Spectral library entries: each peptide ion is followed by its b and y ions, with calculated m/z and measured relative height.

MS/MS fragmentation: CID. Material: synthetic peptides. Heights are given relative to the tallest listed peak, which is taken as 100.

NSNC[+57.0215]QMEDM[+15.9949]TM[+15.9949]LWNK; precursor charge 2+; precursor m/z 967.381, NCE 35
1199.507,100.0 = y9
1070.464,89.1 = y8
866.844,74.9 = y13++
560.319,64.8 = y4
1330.548,63.0 = y10
447.235,59.4 = y3
809.822,44.6 = y12++
808.402,42.8 = y6
910.360,40.1 = y14++
1487.527,39.3 = b12
707.354,36.0 = y5
1673.606,33.5 = b13
955.438,32.8 = y7
864.297,29.3 = b7
1374.443,22.6 = b11
735.255,22.1 = b6
1618.637,21.8 = y12
1458.606,18.8 = y11
476.156,15.6 = b4
604.214,14.5 = b5
1126.360,14.4 = b9
1227.407,12.5 = b10
1787.649,10.9 = b14
979.324,9.7 = b8
316.125,4.5 = b3
1732.680,1.7 = y13
600.257,1.3 = y9++
478.222,1.0 = y7++
665.777,0.4 = y10++

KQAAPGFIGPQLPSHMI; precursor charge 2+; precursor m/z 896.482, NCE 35
1393.730,100.0 = y13
1208.679,80.0 = b12
830.935,72.2 = b16++
979.503,59.4 = y9
765.415,52.2 = b15++
813.462,46.9 = b8
584.286,46.3 = y5
697.368,27.8 = y13++
697.370,27.8 = y6
1092.587,25.7 = y10
399.235,20.0 = b4
870.483,19.9 = b9
832.435,16.8 = y16++
922.482,16.5 = y8
700.378,15.3 = b7
1535.804,12.7 = y15
1464.767,12.4 = y14
1095.595,11.1 = b11
400.201,9.0 = y3
1392.763,6.2 = b14
768.406,6.0 = y15++
1239.655,6.0 = y11
1296.677,5.2 = y12
825.429,5.0 = y7
732.887,4.3 = y14++
328.198,3.7 = b3
1305.731,3.6 = b13
653.369,2.7 = b13++
487.233,2.6 = y4
548.301,2.0 = b11++
967.536,2.0 = b10
553.309,1.9 = b6
496.288,1.7 = b5
490.255,1.4 = y9++
1529.822,1.2 = b15
620.331,1.1 = y11++
407.235,1.0 = b8++
1663.862,0.8 = y16
257.161,0.8 = b2
484.272,0.6 = b10++
435.745,0.5 = b9++
263.142,0.3 = y2

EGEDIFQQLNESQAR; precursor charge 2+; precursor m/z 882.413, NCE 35
1220.602,100.0 = y10
704.332,83.3 = y6
1073.533,74.3 = y9
945.475,74.0 = y8
817.416,63.7 = y7
817.892,63.7 = y14++
461.247,38.3 = y4
590.289,25.5 = y5
1060.495,21.1 = b9
1303.580,19.6 = b11
819.352,15.6 = b7
947.411,14.6 = b8
691.293,10.7 = b6
1333.686,10.3 = y11
544.225,9.8 = b5
1174.537,9.4 = b10
374.215,8.2 = y3
1518.671,7.8 = b13
1589.708,5.6 = b14
1390.612,4.9 = b12
1448.713,4.6 = y12
431.141,4.4 = b4
610.805,3.1 = y10++
724.860,2.5 = y12++
667.347,2.4 = y11++
789.381,1.9 = y13++
316.114,1.0 = b3
537.270,0.6 = y9++
246.156,0.6 = y2
409.212,0.3 = y7++
473.241,0.2 = y8++

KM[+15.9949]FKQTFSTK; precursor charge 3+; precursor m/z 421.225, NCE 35
567.287,100.0 = y9++
583.309,34.8 = y5
558.281,31.8 = b9++
551.301,24.7 = b4
482.261,22.6 = y4
493.769,21.2 = y8++
335.193,17.8 = y3
390.707,10.6 = b6++
276.138,8.6 = b2
276.154,8.6 = b4++
356.187,8.2 = y6++
147.113,7.9 = y1
711.367,6.3 = y6
464.241,5.8 = b7++
248.160,4.2 = y2
340.183,3.7 = b5++
507.758,3.6 = b8++
212.107,3.3 = b3++
292.158,1.5 = y5++
241.634,1.4 = y4++
423.206,1.1 = b3
780.407,1.0 = b6
679.360,0.4 = b5
839.462,0.3 = y7
986.531,0.2 = y8
168.100,0.1 = y3++
927.476,0.1 = b7

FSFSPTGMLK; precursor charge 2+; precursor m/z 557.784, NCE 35
880.460,100.0 = y8
646.359,58.1 = y6
733.391,55.4 = y7
549.307,48.1 = y5
235.108,28.9 = b2
440.733,21.9 = y8++
469.208,19.7 = b4
967.492,12.5 = y9
968.455,12.0 = b9
855.371,5.0 = b8
260.197,4.6 = y2
382.176,4.3 = b3
323.683,3.9 = y6++
484.250,3.8 = y9++
448.259,2.4 = y4
667.309,1.8 = b6
391.237,1.2 = y3
367.199,0.6 = y7++
275.157,0.6 = y5++
566.261,0.2 = b5

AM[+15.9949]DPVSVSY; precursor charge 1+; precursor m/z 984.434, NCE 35
716.328,100.0 = b7
803.360,21.0 = b8
651.335,8.8 = y6
530.228,7.7 = b5
617.260,6.3 = b6
766.362,4.4 = y7
334.107,2.0 = b3
431.159,1.0 = b4
554.282,0.7 = y5
455.214,0.2 = y4
913.397,0.1 = y8

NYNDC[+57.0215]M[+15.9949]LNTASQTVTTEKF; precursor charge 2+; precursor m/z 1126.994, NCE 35
625.319,100.0 = y5
1040.526,86.3 = y9
1326.654,55.9 = y12
825.435,44.5 = y7
1041.376,42.5 = b8
1111.563,39.6 = y10
1212.611,39.3 = y11
1213.461,34.4 = b10
1628.668,29.3 = b14
988.440,26.9 = y17++
953.494,26.6 = y8
524.271,24.7 = y4
927.333,21.0 = b7
1439.738,19.9 = y13
724.388,18.9 = y6
1586.773,15.7 = y14
1746.804,14.2 = y15
1428.552,11.4 = b12
1729.716,11.3 = b15
1959.806,10.2 = b17
1529.599,9.8 = b13
507.183,9.4 = b4
1861.831,8.6 = y16
1069.972,7.9 = y18++
814.249,7.5 = b6
423.224,6.8 = y3
1300.493,6.7 = b11
1142.424,5.3 = b9
667.214,5.0 = b5
931.419,5.0 = y16++
1830.763,4.0 = b16
1044.454,3.7 = b18++
873.906,2.6 = y15++
1975.874,1.5 = y17
720.372,1.4 = y13++
392.156,1.1 = b3
663.830,0.9 = y12++
556.285,0.5 = y10++

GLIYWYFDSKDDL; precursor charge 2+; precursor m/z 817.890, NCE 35
752.343,100.0 = b12++
1002.441,40.2 = y8
839.378,29.4 = y7
796.403,24.8 = b6
1188.521,24.4 = y9
633.340,23.3 = b5
1351.584,18.9 = y10
692.310,17.1 = y6
1273.625,15.2 = b10
577.283,14.3 = y5
943.471,13.9 = b7
1058.498,12.0 = b8
732.838,10.2 = y11++
1388.652,10.0 = b11
1145.530,9.2 = b9
490.251,8.2 = y4
447.260,8.1 = b4
1503.679,7.3 = b12
676.296,6.7 = y10++
284.197,6.1 = b3
694.830,5.8 = b11++
637.316,5.6 = b10++
789.380,5.3 = y12++
362.156,3.0 = y3
1464.668,2.0 = y11
594.764,1.3 = y9++
247.129,1.2 = y2
501.724,0.8 = y8++
420.193,0.8 = y7++